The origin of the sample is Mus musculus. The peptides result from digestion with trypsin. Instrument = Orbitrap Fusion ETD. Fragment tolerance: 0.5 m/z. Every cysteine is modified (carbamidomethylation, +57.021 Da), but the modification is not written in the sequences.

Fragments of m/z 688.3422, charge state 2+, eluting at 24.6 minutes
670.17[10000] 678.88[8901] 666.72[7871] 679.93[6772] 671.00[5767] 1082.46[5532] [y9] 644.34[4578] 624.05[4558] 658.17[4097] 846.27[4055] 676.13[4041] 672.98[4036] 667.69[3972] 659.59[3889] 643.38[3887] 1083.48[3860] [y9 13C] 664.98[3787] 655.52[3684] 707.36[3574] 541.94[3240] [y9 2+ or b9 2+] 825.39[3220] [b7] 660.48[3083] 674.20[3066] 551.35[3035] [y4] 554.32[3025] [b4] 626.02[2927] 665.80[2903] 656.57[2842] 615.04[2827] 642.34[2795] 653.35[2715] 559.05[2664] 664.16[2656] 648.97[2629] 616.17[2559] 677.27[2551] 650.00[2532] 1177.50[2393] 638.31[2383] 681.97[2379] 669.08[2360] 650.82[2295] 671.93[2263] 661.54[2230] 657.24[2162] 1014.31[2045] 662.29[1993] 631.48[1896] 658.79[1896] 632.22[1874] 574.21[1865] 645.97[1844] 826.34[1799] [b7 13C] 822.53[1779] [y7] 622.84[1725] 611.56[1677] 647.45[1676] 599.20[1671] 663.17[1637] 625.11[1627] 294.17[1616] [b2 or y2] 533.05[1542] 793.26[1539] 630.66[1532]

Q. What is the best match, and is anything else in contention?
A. RHMEASLQEFK (very strong, 98%)

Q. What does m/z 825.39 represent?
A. The peak at m/z 825.39 is assigned to b7, which represents the first 7 residues (RHMEASL), charge 1+.

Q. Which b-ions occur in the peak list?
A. b4 and b7.